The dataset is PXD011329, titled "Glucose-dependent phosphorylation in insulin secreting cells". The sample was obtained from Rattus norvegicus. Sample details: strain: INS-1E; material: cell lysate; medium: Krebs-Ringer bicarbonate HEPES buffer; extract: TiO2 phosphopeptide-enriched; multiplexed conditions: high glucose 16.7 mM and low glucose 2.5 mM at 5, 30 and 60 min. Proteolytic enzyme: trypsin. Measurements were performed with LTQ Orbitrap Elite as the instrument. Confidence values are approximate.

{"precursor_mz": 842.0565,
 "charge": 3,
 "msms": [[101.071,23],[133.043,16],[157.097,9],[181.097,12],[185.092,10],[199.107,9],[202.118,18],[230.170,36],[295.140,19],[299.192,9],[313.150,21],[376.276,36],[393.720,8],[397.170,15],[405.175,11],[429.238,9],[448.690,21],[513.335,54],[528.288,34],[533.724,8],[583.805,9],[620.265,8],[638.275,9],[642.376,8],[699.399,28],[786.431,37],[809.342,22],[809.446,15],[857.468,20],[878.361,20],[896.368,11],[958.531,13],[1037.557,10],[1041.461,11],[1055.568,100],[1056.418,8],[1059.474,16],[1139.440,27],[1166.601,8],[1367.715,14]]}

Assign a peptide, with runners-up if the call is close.
(tmt)-S(ph)GPSGNSC(cam)TPSQPTASGEHK(tmt), probability 98%

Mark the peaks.
376.28 y1
513.34 y2
642.38 y3
699.40 y4
786.43 y5
393.72 y5++
857.47 y6
429.24 y6++
1055.57 y8
528.29 y8++
1367.72 y11
397.17 b1
638.28 b4
809.34 b6
896.37 b7
1037.56 y8-H2O
1166.60 y9-NH3
583.81 y9-NH3++
620.27 b4-H2O
878.36 b7-H2O
1059.47 b9-H3PO4
1139.44 b9-H2O
157.10 internal PS-CO
181.10 internal TP-H2O
185.09 internal PS
199.11 internal TP
295.14 internal PSQ-H2O
313.15 internal PSQ
101.07 Q immonium
133.04 C(cam) immonium
230.17 intact tag

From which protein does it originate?
Phosphatidylinositol 4-phosphate 5-kinase type-1 alpha (Pip5k1a, D3ZSI8), residues 457 to 476 (not unique: other genes encoding it, 1).

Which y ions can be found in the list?
y1, y2, y3, y4, y5, y6, y8 and y11.

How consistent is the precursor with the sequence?
theoretical_mz=842.0562; error=+0.4 ppm.